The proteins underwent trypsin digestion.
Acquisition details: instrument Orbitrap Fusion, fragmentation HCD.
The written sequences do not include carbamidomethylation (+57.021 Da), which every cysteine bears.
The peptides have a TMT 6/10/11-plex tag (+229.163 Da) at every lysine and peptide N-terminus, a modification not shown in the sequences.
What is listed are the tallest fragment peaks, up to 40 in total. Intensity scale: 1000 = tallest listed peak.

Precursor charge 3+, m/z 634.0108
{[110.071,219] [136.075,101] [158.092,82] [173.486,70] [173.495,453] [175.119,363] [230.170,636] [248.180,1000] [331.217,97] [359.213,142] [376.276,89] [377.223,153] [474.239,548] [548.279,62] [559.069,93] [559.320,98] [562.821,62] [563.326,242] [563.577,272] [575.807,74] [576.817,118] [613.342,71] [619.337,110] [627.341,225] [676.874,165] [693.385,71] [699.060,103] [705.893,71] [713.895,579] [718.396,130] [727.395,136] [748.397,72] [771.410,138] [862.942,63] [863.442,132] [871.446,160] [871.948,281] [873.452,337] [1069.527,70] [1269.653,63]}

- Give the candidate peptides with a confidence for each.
  EDKGTYTVTASNR, firm

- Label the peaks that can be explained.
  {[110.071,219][?] [136.075,101][immonium Y] [158.092,82][y1-NH3+] [173.486,70][?] [173.495,453][?] [175.119,363][y1+] [230.170,636][tag ion] [248.180,1000][?] [331.217,97][a1+] [359.213,142][b1+] [376.276,89][?] [377.223,153][?] [474.239,548][b2+] [548.279,62][y5+] [559.069,93][?] [559.320,98][?] [562.821,62][?] [563.326,242][?] [563.577,272][?] [575.807,74][?] [576.817,118][b6++] [613.342,71][?] [619.337,110][?] [627.341,225][b7++] [676.874,165][b8++] [693.385,71][?] [699.060,103][?] [705.893,71][?] [713.895,579][y11++] [718.396,130][b9-H2O++] [727.395,136][b9++] [748.397,72][y7+] [771.410,138][y12++] [862.942,63][?] [863.442,132][?] [871.446,160][?] [871.948,281][?] [873.452,337][?] [1069.527,70][y10+] [1269.653,63][?]}

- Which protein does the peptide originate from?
  Titin (A0A480SN35), residues 10245 to 10257 (shared; other genes: 19).